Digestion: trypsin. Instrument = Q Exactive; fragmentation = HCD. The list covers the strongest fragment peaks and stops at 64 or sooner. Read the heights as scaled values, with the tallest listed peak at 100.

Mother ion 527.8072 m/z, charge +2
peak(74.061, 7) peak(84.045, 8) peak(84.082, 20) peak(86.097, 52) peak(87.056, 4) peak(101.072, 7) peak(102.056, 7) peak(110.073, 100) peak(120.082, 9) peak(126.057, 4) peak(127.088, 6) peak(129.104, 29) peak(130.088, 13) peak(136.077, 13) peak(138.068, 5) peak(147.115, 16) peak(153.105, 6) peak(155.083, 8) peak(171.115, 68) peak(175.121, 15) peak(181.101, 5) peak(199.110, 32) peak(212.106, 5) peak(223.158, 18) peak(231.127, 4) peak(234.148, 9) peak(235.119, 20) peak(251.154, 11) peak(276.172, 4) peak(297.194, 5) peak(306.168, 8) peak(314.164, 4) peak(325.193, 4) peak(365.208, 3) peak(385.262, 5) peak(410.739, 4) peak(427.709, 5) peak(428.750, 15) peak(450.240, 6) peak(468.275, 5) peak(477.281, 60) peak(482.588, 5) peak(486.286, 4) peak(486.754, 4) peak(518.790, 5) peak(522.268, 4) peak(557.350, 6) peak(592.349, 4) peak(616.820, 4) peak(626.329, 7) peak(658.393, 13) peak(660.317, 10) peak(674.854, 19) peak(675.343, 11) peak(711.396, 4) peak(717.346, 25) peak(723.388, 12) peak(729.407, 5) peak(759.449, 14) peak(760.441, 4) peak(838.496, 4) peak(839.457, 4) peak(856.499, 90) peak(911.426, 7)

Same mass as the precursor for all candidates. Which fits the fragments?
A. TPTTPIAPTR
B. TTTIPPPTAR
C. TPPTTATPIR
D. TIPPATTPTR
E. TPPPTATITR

Candidate C.

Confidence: high
Labelled peaks: 175.121 [y1], 385.262 [y3], 557.350 [y5], 658.393 [y6], 759.449 [y7], 856.499 [y8], 428.750 [y8^2+], 477.281 [y9^2+], 199.110 [b2], 838.496 [y8-18], 839.457 [y8-17], 468.275 [y9-18^2+], 181.101 [b2-18], 74.061 [a1], 171.115 [a2], 518.790 [precursor-18^2+], 86.097 [L/I immonium]